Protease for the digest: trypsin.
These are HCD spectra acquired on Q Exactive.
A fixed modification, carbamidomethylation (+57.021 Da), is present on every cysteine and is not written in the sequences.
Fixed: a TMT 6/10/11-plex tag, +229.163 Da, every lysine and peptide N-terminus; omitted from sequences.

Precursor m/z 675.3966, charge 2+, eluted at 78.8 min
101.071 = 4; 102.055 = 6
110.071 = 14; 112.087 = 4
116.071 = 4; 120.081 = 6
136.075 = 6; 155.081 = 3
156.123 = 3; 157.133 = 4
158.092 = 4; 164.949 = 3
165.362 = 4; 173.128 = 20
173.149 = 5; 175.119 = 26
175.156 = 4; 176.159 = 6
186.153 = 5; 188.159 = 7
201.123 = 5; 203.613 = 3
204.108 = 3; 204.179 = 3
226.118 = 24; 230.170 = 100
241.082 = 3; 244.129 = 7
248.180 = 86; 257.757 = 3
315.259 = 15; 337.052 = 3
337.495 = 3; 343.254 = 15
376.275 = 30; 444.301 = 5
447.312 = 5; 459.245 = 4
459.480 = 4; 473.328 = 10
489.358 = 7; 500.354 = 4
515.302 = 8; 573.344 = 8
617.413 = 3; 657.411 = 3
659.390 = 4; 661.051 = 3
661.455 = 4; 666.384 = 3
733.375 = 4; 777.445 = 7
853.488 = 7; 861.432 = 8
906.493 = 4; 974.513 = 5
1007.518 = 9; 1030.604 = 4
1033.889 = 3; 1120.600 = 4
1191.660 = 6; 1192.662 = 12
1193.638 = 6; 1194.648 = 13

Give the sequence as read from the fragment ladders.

Neutral precursor mass: 1348.779 Da, from m/z 675.3966 at charge 2+.

y ions: C-terminus first, starting mass water plus a proton (19.018):
y1 376.275: +357.257 = K(+229.16)
y2 489.358: +113.083 = L/I
y3 617.413: +128.055 = Q
y4 777.445: +160.032 = C(+57.02)
y5 906.493: +129.048 = E
Intact peptide (MH+) less the final y ion: 443.29 = a mass that would fit L/I + T, after taking off the terminal +229.16

b ions in order from the N-terminus, measured from a proton (1.007):
b1 343.254: +342.247 = L/I with the terminal +229.16
b2 444.301: +101.047 = T
b3 573.344: +129.043 = E
b4 733.375: +160.031 = C(+57.02)
b5 861.432: +128.057 = Q
b6 974.513: +113.081 = L/I
Delta (MH+ - H2O - last b): 357.26 = K(+229.16)

Matched to LTECQLK, 1348.779 Da calc. Note that the steps do not separate L from I.

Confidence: 0.99
Matched peaks: imm. Q 101.071, imm. E 102.055, whole tag 230.170, a1 315.259, b1 343.254, y1 376.275, b2 444.301, y2 489.358, b3 573.344, y3 617.413, precursor-H2O++ 666.384, b4 733.375, y4 777.445, b5 861.432, y5 906.493, b6 974.513